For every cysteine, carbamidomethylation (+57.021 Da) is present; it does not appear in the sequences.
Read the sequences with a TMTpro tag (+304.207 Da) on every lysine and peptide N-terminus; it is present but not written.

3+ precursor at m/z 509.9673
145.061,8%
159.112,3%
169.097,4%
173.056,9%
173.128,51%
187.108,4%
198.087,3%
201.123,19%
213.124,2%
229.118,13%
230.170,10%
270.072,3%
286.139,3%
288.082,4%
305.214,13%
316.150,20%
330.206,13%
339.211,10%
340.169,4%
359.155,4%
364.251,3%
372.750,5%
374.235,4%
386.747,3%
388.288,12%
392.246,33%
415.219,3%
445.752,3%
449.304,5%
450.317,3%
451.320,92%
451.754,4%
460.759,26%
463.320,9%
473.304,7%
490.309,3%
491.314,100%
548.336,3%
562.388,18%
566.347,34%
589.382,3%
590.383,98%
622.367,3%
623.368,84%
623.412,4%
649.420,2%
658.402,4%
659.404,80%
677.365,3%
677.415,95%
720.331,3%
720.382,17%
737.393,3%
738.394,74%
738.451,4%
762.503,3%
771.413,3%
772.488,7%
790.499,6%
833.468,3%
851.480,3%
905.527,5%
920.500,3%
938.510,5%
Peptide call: SVVSLDGDK
ID confidence: very high
Error: -0.0 ppm; Protein's organism: Homo sapiens; Measured neutral mass: 1526.880 Da
Marked peaks:
491.314 b2
590.383 b3
677.415 b4
451.320 y1
623.368 y3
659.404 b4-H2O
738.394 y4
173.128 internal SL-CO
566.347 y2
392.246 b1
316.150 internal SLD
201.123 internal SL
562.388 a3
720.382 y4-H2O
305.214 intact tag
229.118 internal LD
173.056 internal DG
463.320 a2
145.061 internal DG-CO
473.304 b2-H2O
772.488 b5-H2O
790.499 b5
938.510 y6
905.527 b6
288.082 internal DGD
169.097 internal VS-H2O
187.108 internal VS
364.251 a1
548.336 y2-H2O
851.480 y5
920.500 y6-H2O
286.139 internal LDG
762.503 a5
415.219 internal VSLD
159.112 internal VS-CO
833.468 y5-H2O
649.420 a4

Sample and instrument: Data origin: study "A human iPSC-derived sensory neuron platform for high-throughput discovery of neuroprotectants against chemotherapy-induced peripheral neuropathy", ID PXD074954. This sample is of Homo sapiens origin. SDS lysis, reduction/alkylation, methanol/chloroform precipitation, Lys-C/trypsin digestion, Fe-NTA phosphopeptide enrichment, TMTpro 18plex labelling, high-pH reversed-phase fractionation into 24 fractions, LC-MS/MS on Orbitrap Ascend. The sample: run type: fraction series; extract: Fe-NTA phosphopeptide enrichment; fraction: 19. The peptides come from proteins digested with trypsin. Which instrument and fragmentation? Orbitrap Ascend and HCD.